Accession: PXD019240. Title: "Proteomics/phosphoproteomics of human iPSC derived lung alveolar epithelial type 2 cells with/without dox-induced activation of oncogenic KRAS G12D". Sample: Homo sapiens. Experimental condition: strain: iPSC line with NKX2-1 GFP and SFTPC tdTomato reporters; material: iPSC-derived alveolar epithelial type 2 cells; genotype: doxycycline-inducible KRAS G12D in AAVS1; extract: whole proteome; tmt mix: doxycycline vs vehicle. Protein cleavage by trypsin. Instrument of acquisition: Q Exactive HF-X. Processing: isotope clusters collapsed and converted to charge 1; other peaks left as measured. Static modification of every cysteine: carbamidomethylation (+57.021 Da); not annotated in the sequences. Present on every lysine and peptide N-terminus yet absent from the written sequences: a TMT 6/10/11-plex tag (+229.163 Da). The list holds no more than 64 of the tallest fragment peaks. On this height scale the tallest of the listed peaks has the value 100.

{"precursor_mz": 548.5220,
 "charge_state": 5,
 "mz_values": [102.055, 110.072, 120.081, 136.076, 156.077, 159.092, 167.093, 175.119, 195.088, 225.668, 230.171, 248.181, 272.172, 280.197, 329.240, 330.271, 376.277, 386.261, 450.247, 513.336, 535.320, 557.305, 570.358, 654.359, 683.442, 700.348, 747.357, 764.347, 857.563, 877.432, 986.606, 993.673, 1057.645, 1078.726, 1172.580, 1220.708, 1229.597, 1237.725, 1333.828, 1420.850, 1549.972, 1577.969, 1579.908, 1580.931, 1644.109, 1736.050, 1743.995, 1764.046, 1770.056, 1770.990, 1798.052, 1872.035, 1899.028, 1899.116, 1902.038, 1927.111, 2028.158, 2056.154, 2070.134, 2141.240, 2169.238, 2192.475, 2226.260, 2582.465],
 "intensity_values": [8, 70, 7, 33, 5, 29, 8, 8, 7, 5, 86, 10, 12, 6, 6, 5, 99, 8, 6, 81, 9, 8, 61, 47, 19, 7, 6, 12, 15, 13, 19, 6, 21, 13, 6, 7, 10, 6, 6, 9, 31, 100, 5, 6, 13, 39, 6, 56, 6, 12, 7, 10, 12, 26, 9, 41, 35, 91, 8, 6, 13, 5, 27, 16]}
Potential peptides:
- VGNKEAYKWYELGHK	near certain, 99%
Mods: only the fixed ones
Theoretical neutral mass: 2737.5727 Da
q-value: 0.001
Species: Homo sapiens
Order not fixed by the main ion series: N3-K4
Ions assigned:
immonium E: 102.055
immonium H: 110.072
immonium Y: 136.076
immonium W: 159.092
int GH-CO: 167.093
int GH: 195.088
whole tag: 230.171
b1: 329.240
y1: 376.277
b2: 386.261
y2: 513.336
y3: 570.358
y4: 683.442
b4: 857.563
b5: 986.606
b6: 1057.645
b7: 1220.708
a8: 1549.972
b8: 1577.969
a9: 1736.050
b9: 1764.046
a10: 1899.116
b10: 1927.111
a11: 2028.158
b11: 2056.154
a12: 2141.240
b12: 2169.238
b13: 2226.260